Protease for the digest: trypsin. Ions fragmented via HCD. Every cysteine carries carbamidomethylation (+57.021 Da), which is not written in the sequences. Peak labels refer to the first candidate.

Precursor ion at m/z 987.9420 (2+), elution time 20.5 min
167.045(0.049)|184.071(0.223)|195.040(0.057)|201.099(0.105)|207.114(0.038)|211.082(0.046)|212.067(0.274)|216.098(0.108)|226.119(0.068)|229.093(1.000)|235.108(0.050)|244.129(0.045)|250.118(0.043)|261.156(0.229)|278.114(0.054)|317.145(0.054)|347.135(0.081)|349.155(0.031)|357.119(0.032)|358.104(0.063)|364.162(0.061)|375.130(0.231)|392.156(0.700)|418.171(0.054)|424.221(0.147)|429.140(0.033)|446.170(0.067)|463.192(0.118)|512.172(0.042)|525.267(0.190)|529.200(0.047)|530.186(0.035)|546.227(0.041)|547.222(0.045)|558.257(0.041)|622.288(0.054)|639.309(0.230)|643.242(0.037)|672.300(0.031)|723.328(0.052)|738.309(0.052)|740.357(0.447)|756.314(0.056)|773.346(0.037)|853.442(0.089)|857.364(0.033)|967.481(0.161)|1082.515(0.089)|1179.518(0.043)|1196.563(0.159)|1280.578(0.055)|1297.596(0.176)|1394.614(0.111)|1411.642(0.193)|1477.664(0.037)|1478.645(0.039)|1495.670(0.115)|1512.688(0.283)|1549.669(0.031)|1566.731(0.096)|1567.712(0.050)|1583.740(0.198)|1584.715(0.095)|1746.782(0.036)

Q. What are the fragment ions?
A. 261.156 [y_2], 424.221 [y_3], 525.267 [y_4], 639.309 [y_5], 740.357 [y_6], 853.442 [y_7], 967.481 [y_8], 1082.515 [y_9], 1196.563 [y_10], 1297.596 [y_11], 1411.642 [y_12], 1512.688 [y_13], 1583.740 [y_14], 1746.782 [y_15], 229.093 [b_2], 392.156 [b_3], 463.192 [b_4], 244.129 [y_2-NH3], 622.288 [y_5-NH3], 723.328 [y_6-NH3], 1179.518 [y_10-NH3], 1280.578 [y_11-NH3], 1394.614 [y_12-NH3], 1495.670 [y_13-NH3], 211.082 [b_2-H2O], 212.067 [b_2-NH3], 375.130 [b_3-NH3], 446.170 [b_4-NH3], 546.227 [b_5-H2O], 201.099 [a_2], 364.162 [a_3], 207.114 [internal YA-CO], 216.098 [internal TN], 235.108 [internal YA], 250.118 [internal NY-CO], 278.114 [internal NY], 317.145 [internal TNT]

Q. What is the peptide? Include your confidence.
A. {"NNYATNTNDNITNTYNK": "99%"}